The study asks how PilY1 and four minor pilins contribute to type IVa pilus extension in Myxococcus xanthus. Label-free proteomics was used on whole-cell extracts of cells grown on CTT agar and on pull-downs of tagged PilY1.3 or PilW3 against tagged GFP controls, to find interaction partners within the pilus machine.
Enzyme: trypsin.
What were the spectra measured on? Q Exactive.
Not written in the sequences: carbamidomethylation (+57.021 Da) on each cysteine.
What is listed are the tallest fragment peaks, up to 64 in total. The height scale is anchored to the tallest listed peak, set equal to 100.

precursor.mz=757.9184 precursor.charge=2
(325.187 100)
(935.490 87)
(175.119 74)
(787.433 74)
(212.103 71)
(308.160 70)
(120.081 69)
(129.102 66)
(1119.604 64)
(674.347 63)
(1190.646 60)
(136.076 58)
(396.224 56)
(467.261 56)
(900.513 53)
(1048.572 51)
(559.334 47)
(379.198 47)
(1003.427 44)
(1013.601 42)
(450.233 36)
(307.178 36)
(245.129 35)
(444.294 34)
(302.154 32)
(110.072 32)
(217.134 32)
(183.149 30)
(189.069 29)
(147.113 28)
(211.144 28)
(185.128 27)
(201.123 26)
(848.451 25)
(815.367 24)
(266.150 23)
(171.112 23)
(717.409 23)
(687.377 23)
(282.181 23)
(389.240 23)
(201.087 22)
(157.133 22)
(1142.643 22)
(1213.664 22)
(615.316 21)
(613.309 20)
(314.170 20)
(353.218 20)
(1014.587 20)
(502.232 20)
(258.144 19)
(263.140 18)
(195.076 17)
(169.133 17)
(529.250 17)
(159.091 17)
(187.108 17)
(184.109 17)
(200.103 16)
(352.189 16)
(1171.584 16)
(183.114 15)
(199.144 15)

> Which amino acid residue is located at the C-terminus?
K = lysine.

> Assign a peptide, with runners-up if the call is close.
NPLAAISMSAGLLEK [99%]

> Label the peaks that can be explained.
b3 325.19
y9 935.49
b2 212.10
b3-NH3 308.16
y1-H2O 129.10
y11 1119.60
y12 1190.65
b4 396.22
b5 467.26
y10 1048.57
b4-NH3 379.20
b5-NH3 450.23
b3-H2O 307.18
int(PL-CO) 183.15
y1 147.11
int(PL) 211.14
int(LA) 185.13
int(IS) 201.12
y8 848.45
int(GL) 171.11
y7 717.41
int(PLA) 282.18
y3 389.24
int(LA-CO) 157.13
int(PLAA) 353.22
y2-H2O 258.14
b2-NH3 195.08
a2 184.11
int(IS-H2O) 183.11

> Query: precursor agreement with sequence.
The calculated m/z comes out at 757.9160, for an error of +3.2 ppm.